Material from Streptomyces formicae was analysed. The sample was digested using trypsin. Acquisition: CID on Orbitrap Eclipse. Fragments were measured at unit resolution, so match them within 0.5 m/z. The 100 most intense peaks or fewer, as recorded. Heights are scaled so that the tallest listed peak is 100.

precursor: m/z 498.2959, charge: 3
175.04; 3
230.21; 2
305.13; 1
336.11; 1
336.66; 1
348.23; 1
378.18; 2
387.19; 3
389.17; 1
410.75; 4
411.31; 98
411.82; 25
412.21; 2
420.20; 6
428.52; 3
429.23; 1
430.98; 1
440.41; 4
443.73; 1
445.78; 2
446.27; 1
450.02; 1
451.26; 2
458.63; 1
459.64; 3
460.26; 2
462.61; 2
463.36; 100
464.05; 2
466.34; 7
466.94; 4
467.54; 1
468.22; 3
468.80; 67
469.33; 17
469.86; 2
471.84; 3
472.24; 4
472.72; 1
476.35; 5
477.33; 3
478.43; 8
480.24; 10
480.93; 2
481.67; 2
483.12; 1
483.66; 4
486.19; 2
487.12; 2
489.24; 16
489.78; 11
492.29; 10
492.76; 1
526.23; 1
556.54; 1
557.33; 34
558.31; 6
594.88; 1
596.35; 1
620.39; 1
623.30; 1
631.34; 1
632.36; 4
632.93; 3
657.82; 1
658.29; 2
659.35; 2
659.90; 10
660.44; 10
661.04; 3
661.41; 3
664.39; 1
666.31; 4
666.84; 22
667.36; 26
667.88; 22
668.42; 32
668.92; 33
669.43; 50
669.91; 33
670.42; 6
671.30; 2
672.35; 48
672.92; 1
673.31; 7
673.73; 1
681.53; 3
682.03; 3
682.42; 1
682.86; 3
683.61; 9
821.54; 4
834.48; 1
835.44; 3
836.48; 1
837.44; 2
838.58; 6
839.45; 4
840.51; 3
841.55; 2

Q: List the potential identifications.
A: [+304.2071]-HDDTLK[+304.2071]R
Certainty: 95%

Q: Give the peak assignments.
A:
y4^2: 411.31
y5^2: 468.80
b3: 672.35
b2: 557.33
b6^2: 659.90
p-H2O^3: 492.29
b2 isotope: 558.31
y4: 821.54
b4^2: 387.19
y1: 175.04

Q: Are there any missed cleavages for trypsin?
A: Number missed: 1, directly after K6.

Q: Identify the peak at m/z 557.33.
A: The peak at m/z 557.33 is b2: the first 2 residues (HD), charge 1+.